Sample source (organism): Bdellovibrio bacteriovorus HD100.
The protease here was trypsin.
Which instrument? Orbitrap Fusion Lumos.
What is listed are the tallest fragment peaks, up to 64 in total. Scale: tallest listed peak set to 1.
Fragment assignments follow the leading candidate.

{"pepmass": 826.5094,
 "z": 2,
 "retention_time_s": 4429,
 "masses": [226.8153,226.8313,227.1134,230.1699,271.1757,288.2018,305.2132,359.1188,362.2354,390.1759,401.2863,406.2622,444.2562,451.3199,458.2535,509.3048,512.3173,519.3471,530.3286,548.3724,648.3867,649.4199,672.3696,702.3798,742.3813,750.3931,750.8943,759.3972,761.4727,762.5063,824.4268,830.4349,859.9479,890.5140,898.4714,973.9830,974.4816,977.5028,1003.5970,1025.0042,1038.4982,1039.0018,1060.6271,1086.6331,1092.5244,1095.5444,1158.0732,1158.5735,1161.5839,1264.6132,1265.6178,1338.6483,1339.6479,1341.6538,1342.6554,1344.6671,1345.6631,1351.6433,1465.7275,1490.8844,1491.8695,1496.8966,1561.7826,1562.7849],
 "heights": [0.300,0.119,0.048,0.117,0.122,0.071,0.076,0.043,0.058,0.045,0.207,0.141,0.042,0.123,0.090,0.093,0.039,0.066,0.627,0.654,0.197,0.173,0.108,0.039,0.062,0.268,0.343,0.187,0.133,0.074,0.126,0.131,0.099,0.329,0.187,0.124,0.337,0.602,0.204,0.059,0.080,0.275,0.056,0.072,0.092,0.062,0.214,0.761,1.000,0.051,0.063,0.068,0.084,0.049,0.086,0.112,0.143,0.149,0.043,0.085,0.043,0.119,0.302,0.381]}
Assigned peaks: [(451.32, "y1 +K(tmtpro)"), (548.37, "y2 +P"), (649.42, "y3 +T"), (762.51, "y4 +I"), (406.26, "b1 +(tmtpro)-T"), (519.35, "b2 +I"), (648.39, "b3 +E"), (761.47, "b4 +L"), (890.51, "b5 +E"), (1003.60, "b6 +I"), (1086.63, "b7-H2O"), (305.21, "intact tag")]
ID: (tmtpro)-TIELEITPK(tmtpro), firm
Mods: a TMTpro tag on the N-terminus and a TMTpro tag on K9 | Chemical formula: C63[13C]14H132N12[15N]4O22 | Monoisotopic mass: 1651.0053 Da | Bonds covered: 8 of 8 | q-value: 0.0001 | Protein's organism: Bdellovibrio bacteriovorus | Neutral mass: 1651.004 Da
Probably co-isolated: (tmtpro)-GFYSRPISATDFAGGDEIIR (3+, m/z 826.10): y2 288.20, y3 401.29, b2 509.30, y4 530.33, b3 672.37, y6 702.38, b4 759.40, y8 830.43, y9 977.50, y10 1092.52, y12 1264.61, y13 1351.64, y15 1561.78